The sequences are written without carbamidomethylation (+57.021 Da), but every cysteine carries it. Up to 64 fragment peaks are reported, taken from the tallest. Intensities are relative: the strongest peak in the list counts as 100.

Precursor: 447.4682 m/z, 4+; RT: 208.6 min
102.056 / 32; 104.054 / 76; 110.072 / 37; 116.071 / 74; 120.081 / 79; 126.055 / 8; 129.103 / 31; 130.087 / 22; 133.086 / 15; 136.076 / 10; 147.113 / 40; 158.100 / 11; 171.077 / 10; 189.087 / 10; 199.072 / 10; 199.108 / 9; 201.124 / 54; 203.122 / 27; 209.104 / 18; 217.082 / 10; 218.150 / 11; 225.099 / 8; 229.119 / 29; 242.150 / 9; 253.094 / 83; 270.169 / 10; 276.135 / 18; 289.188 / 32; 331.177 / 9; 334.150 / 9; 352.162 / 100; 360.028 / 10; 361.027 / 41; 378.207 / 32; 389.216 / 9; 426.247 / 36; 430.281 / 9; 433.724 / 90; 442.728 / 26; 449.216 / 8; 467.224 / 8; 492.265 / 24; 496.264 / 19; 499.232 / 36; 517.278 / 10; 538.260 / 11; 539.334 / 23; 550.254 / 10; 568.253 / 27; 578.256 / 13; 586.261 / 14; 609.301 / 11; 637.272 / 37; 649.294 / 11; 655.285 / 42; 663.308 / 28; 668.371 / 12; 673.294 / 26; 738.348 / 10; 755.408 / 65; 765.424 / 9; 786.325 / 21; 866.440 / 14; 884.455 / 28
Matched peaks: 147.113 = y1 +K, 218.150 = y2 +A, 289.188 = y3 +A, 426.247 = y4 +H, 539.334 = y5 +L, 270.169 = y5++, 668.371 = y6 +E, 755.408 = y7 +S, 378.207 = y7++, 884.455 = y8 +E, 442.728 = y8++, 492.265 = y9++ +V, 253.094 = b2 +DH, 352.162 = b3 +V, 499.232 = b4 +F, 586.261 = b5 +S, 673.294 = b6 +S, 129.103 = y1-H2O, 130.087 = y1-NH3, 201.124 = y2-NH3, 866.440 = y8-H2O, 433.724 = y8-H2O++, 334.150 = b3-H2O, 568.253 = b5-H2O, 655.285 = b6-H2O, 786.325 = b7-H2O, 225.099 = a2, 189.087 = ES-CO internal, 199.072 = ES-H2O internal, 209.104 = HA internal, 217.082 = ES internal, 229.119 = VE internal, 467.224 = SELH internal, 102.056 = imm. E, 104.054 = imm. M, 110.072 = imm. H, 120.081 = imm. F
Suggested sequence: DHVFSSMVESELHAAK (high)
Mods: none | Precursor error: +4.5 ppm | Explained intensity: 73% | Backbone bonds with an ion: 14 of 15 | From protein: Activating signal cointegrator 1 complex subunit 3 (ASCC3, Q8N3C0) | Order not shown by the fragments: D1-H2

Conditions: The sample under study is from Homo sapiens. The sample: material: colorectal tissue, microdissected cells (FFPE); clinical group: adenoma. Protease: trypsin. Note that fragmentation was by HCD.